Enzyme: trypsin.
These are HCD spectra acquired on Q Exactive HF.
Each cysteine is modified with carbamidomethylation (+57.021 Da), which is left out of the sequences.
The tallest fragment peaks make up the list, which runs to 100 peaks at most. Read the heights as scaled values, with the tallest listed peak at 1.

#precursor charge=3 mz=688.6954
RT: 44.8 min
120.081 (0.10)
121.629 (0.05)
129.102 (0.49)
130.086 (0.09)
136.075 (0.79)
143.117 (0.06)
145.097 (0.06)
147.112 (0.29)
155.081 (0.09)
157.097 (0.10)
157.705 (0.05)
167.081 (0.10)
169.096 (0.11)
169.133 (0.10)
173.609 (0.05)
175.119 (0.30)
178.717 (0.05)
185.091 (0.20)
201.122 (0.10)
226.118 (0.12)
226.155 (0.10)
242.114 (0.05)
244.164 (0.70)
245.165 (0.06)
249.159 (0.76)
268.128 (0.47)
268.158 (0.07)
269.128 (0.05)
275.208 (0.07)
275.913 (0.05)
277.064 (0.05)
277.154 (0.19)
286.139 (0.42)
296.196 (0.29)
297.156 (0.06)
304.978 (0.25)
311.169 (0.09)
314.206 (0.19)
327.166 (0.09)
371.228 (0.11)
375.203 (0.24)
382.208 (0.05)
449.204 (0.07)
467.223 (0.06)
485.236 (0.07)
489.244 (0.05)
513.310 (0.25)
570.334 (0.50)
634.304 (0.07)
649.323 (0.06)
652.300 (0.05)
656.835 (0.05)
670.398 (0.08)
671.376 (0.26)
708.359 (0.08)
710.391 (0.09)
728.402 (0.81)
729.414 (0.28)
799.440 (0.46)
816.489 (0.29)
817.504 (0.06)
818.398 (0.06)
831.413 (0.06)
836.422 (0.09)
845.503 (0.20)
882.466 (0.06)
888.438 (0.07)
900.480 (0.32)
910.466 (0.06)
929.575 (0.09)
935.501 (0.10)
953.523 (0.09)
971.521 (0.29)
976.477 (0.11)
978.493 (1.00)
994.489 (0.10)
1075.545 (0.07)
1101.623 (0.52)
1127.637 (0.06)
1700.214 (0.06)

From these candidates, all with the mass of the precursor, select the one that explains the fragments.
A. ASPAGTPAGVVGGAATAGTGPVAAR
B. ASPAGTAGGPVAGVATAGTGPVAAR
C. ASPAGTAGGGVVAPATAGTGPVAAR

B.

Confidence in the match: confident
Ion assignments: {"175.12": "y1", "226.12": "PAG internal", "277.15": "y6-NH3²⁺", "311.17": "GGPV internal", "327.17": "b4", "467.22": "b6-H2O", "485.24": "b6", "513.31": "y5", "570.33": "y6", "652.30": "b9-H2O", "671.38": "y7", "710.39": "y8-H2O", "728.40": "y8", "799.44": "y9", "882.47": "y10-H2O", "900.48": "y10", "953.52": "y23²⁺", "971.52": "y11", "976.48": "b13-H2O", "994.49": "b13", "1075.55": "b14-H2O", "1127.64": "y13"}